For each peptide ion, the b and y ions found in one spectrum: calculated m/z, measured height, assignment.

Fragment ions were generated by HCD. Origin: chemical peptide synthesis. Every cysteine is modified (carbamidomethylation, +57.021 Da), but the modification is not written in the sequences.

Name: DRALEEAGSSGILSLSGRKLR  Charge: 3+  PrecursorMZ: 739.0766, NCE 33
- 175.119 <100> = y1+
- 751.444 <50> = y15++
- 815.965 <50> = y16++
- 880.487 <50> = y17++
- 972.547 <50> = y19++
- 1073.486 <50> = b11+

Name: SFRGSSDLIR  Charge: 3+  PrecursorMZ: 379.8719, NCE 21
- 144.605 <1> = y2++
- 175.119 <20> = y1+
- 196.108 <3> = b3++
- 201.147 <15> = y3++
- 224.619 <2> = b4++
- 235.108 <5> = b2+
- 258.661 <4> = y4++
- 268.135 <8> = b5++
- 288.203 <100> = y2+
- 302.177 <5> = y5++
- 311.651 <3> = b6++
- 369.164 <26> = b7++
- 374.203 <11> = y7++
- 391.209 <4> = b3+
- 401.287 <81> = y3+
- 425.706 <2> = b8++
- 448.230 <7> = b4+
- 452.254 <48> = y8++
- 516.314 <50> = y4+
- 525.788 <44> = y9++
- 535.262 <21> = b5+
- 603.346 <14> = y5+
- 622.294 <13> = b6+
- 737.321 <41> = b7+
- 850.405 <3> = b8+

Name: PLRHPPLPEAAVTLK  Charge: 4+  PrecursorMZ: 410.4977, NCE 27
- 147.113 <18> = y1+
- 201.124 <2> = b5+++
- 211.144 <1> = b2+
- 230.660 <5> = y4++
- 260.197 <15> = y2+
- 266.179 <3> = y5++
- 301.182 <5> = b5++
- 303.520 <1> = b8+++
- 346.535 <1> = b9+++
- 349.708 <9> = b6++
- 361.245 <46> = y3+
- 367.245 <5> = b3+
- 406.250 <100> = b7++
- 414.745 <1> = y8++
- 454.777 <11> = b8++
- 460.313 <44> = y4+
- 504.304 <19> = b4+
- 519.298 <74> = b9++
- 531.350 <27> = y5+
- 554.817 <67> = b10++
- 590.335 <28> = b11++
- 601.357 <3> = b5+
- 602.387 <17> = y6+
- 639.870 <1> = b12++
- 731.430 <2> = y7+
- 811.494 <21> = b7+

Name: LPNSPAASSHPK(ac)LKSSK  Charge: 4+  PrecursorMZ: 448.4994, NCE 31
- 147.113 <8> = y1+
- 211.144 <10> = b2+
- 234.145 <8> = y2+
- 321.177 <19> = y3+
- 322.863 <2> = y8+++
- 325.187 <6> = b3+
- 351.873 <2> = y9+++
- 380.884 <7> = y10+++
- 404.563 <7> = y11+++
- 412.219 <46> = b4+
- 415.261 <60> = y7++
- 449.272 <8> = y4+
- 460.593 <50> = y13+++
- 483.790 <23> = y8++
- 489.604 <8> = y14+++
- 509.272 <4> = b5+
- 527.306 <17> = y9++
- 559.969 <9> = y16+++
- 570.822 <66> = y10++
- 580.309 <18> = b6+
- 606.341 <100> = y11++
- 641.859 <58> = y12++
- 651.346 <4> = b7+
- 690.386 <69> = y13++
- 732.461 <4> = y6+
- 733.902 <23> = y14++
- 790.923 <11> = y15++
- 829.514 <77> = y7+
- 966.573 <5> = y8+
- 1053.605 <1> = y9+
- 1140.637 <2> = y10+

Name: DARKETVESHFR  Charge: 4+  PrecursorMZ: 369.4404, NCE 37
- 175.119 <61> = y1+
- 187.071 <4> = b2+
- 230.127 <39> = y3++
- 273.643 <22> = y4++
- 300.659 <5> = b5++
- 322.187 <100> = y2+
- 338.164 <5> = y5++
- 343.172 <11> = b3+
- 351.182 <3> = b6++
- 387.698 <3> = y6++
- 430.230 <1> = y10+++
- 459.246 <32> = y3+
- 471.267 <15> = b4+
- 546.278 <56> = y4+
- 600.310 <5> = b5+
- 675.321 <60> = y5+
- 701.358 <3> = b6+
- 774.389 <7> = y6+
- 875.437 <2> = y7+

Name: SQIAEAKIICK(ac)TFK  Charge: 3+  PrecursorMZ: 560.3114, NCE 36
- 147.113 <13> = y1+
- 216.098 <100> = b2+
- 294.181 <12> = y2+
- 329.182 <9> = b3+
- 395.229 <17> = y3+
- 400.219 <4> = b4+
- 540.318 <13> = y8++
- 565.334 <14> = y4+
- 575.836 <20> = y9++
- 640.358 <8> = y10++
- 675.876 <28> = y11++
- 725.365 <45> = y5+
- 732.418 <14> = y12++
- 838.449 <71> = y6+
- 951.533 <65> = y7+
- 1079.628 <21> = y8+
- 1150.665 <13> = y9+
- 1279.708 <6> = y10+

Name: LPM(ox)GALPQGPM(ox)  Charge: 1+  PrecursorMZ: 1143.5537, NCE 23
- 320.127 <2> = y3+
- 486.238 <3> = b5+
- 545.239 <100> = y5+
- 599.322 <19> = b6+
- 658.323 <8> = y6+
- 696.375 <2> = b7+
- 786.381 <3> = y8+
- 824.433 <15> = b8+
- 881.455 <12> = b9+
- 933.417 <5> = y9+
- 978.508 <2> = b10+
- 1030.470 <3> = y10+

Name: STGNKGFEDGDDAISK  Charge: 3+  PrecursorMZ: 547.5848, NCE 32
- 147.113 <17> = y1+
- 189.087 <49> = b2+
- 234.145 <67> = y2+
- 347.229 <16> = y3+
- 353.174 <1> = y7++
- 410.688 <2> = y8++
- 411.193 <3> = b8++
- 418.266 <24> = y4+
- 488.246 <2> = b5+
- 533.293 <28> = y5+
- 545.268 <7> = b6+
- 554.731 <1> = b11++
- 577.254 <3> = y11++
- 612.244 <2> = b12++
- 641.302 <24> = y12++
- 648.320 <15> = y6+
- 692.336 <12> = b7+
- 698.323 <8> = y13++
- 704.305 <1> = b14++
- 705.341 <45> = y7+
- 726.834 <100> = y14++
- 777.358 <16> = y15++
- 820.368 <49> = y8+
- 821.379 <18> = b8+
- 936.406 <1> = b9+
- 949.411 <18> = y9+
- 1096.479 <10> = y10+
- 1153.501 <34> = y11+
- 1281.596 <2> = y12+

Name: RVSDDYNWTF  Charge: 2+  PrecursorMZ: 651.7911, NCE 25
- 166.086 <25> = y1+
- 256.177 <1> = b2+
- 267.134 <53> = y2+
- 343.209 <2> = b3+
- 368.667 <2> = b6++
- 425.688 <4> = b7++
- 453.213 <4> = y3+
- 458.236 <4> = b4+
- 518.728 <13> = b8++
- 569.252 <16> = b9++
- 573.263 <13> = b5+
- 736.326 <18> = b6+
- 850.369 <100> = b7+
- 1036.448 <85> = b8+
- 1137.496 <15> = b9+